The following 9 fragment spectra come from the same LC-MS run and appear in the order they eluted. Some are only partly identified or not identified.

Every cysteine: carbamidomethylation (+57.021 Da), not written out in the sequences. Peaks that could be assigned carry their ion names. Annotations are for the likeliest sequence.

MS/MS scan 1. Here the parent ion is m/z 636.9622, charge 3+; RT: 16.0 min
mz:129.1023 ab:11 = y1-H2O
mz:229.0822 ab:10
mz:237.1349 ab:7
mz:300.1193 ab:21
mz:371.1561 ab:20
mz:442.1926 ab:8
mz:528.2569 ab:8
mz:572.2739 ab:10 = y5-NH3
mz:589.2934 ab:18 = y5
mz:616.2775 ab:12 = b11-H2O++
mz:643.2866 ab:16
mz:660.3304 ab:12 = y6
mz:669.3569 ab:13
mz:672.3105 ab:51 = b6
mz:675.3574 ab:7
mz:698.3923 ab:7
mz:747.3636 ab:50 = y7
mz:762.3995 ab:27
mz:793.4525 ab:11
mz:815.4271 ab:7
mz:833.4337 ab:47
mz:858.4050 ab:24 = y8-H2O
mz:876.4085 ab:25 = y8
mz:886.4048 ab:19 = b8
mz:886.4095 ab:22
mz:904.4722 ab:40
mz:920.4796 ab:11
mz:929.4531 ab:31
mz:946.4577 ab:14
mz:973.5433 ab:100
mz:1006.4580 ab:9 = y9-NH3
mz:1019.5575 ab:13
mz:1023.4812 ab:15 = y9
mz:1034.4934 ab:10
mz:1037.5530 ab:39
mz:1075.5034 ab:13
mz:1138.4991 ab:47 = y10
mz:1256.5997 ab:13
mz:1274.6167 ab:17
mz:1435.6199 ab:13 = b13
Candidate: (fo)-SKGYAHVDFESADQAQK
Conf.: 0.70
Other contenders: SK(fo)GYAHVDFESADQAQK (0.10)
Positional isomers that this scan does not fully resolve.

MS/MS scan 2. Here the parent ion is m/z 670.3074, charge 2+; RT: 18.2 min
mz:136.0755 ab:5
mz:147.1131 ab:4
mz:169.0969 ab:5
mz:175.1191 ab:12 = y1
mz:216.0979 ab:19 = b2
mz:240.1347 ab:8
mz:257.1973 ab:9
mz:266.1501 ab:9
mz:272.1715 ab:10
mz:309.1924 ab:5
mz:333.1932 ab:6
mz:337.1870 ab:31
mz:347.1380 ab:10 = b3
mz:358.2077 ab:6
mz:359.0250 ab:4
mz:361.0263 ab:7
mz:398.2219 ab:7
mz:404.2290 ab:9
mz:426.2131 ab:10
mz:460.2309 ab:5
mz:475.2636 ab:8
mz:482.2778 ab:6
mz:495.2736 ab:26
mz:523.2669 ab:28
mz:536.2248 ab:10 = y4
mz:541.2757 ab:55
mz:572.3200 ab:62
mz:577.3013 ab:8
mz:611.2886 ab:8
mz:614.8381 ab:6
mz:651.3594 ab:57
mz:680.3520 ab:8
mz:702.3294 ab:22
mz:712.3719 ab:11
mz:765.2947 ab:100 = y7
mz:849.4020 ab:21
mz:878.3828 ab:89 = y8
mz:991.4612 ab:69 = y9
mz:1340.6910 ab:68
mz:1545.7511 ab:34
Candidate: TNMLLGGDNCSR with an M+2 precursor
Conf.: 0.90
Source protein: ADP-ribosylglycohydrolase (CHLRE_11g477950v5, A0A2K3D8I0) | Taxon: Chlamydomonas reinhardtii

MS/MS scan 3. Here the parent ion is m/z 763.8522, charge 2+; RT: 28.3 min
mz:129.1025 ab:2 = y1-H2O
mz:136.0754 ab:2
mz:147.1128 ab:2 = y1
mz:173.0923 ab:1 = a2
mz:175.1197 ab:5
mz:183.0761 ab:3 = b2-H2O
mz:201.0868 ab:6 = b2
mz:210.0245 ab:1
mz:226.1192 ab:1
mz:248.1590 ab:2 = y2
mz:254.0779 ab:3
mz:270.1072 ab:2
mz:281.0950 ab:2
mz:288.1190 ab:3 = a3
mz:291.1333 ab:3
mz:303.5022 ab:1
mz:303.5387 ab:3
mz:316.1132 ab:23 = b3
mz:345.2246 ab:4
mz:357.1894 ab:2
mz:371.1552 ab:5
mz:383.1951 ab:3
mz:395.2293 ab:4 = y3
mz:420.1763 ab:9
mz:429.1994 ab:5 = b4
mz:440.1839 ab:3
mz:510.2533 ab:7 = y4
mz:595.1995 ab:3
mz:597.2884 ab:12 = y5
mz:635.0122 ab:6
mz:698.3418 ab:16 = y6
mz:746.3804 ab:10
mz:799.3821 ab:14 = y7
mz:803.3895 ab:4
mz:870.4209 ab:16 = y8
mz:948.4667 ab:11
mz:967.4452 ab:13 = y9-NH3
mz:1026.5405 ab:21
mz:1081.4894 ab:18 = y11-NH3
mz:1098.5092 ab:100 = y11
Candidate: (fo)-TADLGGNATTSDFTK
Conf.: 0.85
Mass error: +0.1 ppm | Source protein: Isopropylmalate dehydrogenase-like domain-containing protein (CHLRE_02g143250v5, A0A2K3E3Z0) | Taxon: Chlamydomonas reinhardtii

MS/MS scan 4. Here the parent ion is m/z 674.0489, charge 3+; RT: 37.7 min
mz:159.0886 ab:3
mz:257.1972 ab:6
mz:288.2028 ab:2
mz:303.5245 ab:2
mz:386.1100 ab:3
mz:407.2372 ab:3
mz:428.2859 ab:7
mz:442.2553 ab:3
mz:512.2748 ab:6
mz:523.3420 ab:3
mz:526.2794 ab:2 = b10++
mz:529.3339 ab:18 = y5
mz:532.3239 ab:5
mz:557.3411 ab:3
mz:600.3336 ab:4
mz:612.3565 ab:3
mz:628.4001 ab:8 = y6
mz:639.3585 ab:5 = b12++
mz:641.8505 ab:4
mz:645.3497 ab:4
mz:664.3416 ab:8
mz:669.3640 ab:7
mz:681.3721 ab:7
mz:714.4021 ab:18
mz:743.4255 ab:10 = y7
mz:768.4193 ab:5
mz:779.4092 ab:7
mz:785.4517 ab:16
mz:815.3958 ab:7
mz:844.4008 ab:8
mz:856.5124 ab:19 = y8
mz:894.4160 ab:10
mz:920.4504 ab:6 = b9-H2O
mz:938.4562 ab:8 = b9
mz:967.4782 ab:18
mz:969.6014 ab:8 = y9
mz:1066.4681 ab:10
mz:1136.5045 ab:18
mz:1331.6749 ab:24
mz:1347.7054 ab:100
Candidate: GEAKPTD(-h2o)KEIIIDVPLATK
Conf.: 0.25
Other contenders: GEAKPT(-h2o)DKEIIIDVPLATK (0.05); GE(-h2o)AKPTDKEIIIDVPLATK (0.05); GEAKPTDKE(-h2o)IIIDVPLATK (0.05)
Positional isomers that this scan does not fully resolve.

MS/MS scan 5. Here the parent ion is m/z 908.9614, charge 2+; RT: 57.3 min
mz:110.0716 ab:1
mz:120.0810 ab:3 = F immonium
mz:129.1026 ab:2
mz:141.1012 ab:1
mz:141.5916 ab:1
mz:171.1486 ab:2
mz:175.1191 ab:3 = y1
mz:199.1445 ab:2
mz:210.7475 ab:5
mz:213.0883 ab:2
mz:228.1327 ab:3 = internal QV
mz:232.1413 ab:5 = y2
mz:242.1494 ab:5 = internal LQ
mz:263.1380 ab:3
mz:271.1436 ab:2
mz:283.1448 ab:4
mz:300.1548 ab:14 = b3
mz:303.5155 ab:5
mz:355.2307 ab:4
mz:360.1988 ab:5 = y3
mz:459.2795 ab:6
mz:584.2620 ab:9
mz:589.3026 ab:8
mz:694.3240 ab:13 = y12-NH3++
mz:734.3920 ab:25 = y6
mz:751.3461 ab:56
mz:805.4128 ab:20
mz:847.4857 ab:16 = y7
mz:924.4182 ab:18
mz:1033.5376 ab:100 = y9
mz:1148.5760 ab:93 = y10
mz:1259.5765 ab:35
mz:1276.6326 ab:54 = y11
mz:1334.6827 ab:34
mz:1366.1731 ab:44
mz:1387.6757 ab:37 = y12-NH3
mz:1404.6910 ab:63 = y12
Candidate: ADLLQQN(deam)GEIFQVQGR
Conf.: 0.99
Mass error: -1.8 ppm

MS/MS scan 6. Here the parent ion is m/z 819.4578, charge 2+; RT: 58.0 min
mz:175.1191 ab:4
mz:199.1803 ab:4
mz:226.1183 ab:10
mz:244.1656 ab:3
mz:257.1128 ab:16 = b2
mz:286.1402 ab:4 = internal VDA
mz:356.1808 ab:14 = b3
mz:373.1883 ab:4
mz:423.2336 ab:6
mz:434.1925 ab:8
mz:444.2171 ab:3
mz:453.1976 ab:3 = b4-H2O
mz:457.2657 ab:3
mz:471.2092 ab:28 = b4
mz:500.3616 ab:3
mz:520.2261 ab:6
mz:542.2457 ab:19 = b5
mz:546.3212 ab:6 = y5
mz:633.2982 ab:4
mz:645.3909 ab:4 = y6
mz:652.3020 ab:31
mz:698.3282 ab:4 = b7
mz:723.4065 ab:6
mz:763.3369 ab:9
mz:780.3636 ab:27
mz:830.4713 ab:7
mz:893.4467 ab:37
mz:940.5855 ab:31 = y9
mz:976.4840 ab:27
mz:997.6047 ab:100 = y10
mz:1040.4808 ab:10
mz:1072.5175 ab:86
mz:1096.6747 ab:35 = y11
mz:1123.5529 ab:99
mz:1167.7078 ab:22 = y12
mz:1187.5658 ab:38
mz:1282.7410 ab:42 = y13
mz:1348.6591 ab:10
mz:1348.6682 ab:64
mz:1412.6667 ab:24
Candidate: (fo)-EVVDAVGPVVVEAAKK
Conf.: 0.85
Mass error: -1.5 ppm

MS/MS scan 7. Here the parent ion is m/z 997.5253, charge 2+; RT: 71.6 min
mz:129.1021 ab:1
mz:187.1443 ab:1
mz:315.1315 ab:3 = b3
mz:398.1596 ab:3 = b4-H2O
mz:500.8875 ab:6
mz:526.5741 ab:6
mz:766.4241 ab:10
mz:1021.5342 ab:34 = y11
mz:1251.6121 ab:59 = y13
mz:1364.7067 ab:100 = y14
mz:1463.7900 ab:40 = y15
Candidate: EANTLVLTEGTVLGGGAFSR with an M+2 precursor
Conf.: 0.90

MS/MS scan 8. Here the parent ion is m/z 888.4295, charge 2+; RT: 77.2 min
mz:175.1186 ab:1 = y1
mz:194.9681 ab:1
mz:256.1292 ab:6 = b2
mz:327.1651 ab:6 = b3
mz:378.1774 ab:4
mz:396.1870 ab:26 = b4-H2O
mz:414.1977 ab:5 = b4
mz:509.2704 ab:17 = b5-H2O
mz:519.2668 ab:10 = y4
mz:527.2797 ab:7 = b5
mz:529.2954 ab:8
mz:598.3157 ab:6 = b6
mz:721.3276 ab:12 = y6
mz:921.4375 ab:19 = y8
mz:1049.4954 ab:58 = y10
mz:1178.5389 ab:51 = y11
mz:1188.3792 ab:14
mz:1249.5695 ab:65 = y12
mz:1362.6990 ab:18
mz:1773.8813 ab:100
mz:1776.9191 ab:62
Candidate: (fo)-VQASLAEGASLSDAWSR
Conf.: 0.90
Mass error: -2.3 ppm | Source protein: Photosystem II CP47 reaction center protein (psbB, P37255) | Taxon: Chlamydomonas reinhardtii

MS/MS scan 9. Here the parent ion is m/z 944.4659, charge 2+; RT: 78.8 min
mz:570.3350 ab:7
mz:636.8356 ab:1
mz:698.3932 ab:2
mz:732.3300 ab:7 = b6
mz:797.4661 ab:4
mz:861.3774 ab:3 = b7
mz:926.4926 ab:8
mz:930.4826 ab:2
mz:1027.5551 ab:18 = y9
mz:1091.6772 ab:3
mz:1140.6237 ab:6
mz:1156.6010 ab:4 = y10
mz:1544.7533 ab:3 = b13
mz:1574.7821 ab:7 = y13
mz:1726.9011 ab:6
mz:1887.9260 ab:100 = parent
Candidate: (fo)-GIDRFDEPVLSMRPLD
Conf.: 0.35

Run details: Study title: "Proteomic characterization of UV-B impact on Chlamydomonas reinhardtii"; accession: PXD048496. The sample was prepared from Chlamydomonas reinhardtii. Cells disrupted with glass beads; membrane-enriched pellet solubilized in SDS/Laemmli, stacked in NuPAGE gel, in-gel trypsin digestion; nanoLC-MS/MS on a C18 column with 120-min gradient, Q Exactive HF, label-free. Recorded for this sample: material: cells, membrane-enriched pellet; treatment: control (UV-B blocked); time: 16 h; medium: High Salt Medium. Proteins were digested with trypsin. Instrument used: Q Exactive HF.